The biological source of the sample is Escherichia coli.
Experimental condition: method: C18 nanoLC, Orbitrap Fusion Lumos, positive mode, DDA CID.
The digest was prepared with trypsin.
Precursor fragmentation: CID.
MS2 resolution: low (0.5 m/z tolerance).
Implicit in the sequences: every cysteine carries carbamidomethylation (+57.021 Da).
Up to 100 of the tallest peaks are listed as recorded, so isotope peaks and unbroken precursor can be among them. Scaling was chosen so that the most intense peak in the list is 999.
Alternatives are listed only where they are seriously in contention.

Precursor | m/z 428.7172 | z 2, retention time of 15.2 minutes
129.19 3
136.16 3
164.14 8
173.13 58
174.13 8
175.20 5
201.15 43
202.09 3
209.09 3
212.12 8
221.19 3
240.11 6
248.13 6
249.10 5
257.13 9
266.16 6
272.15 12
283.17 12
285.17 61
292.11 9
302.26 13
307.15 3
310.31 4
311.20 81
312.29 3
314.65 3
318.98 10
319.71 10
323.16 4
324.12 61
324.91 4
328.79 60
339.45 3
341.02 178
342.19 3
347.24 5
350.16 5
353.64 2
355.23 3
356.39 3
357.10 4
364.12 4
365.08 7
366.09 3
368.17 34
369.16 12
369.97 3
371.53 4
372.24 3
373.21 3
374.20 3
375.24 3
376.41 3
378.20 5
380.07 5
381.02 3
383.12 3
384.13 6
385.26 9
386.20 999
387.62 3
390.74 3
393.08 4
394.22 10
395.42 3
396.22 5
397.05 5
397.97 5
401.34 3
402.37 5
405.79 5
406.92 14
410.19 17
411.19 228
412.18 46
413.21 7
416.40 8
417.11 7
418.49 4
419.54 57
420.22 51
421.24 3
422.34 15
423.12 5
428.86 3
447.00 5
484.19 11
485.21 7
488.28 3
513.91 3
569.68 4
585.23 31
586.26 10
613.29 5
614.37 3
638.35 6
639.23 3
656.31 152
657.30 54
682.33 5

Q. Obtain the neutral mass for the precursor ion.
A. A neutral mass of 855.420 Da follows from (m/z − 1.00728) × 2.

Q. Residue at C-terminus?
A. Arginine [R].

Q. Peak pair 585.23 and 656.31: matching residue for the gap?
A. The separation is 71.08, consistent with alanine (A) at residue mass 71.04.

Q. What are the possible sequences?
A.
* TVATDGHR	99%

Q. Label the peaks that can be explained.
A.
y6 656.31
y6^2 328.79
a2 173.13
y6 isotope 657.30
b2 201.15
y5 585.23
y5 isotope 586.26

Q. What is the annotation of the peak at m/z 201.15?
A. What appears at m/z 201.15 is b2, namely the first 2 residues (TV), charge 1+.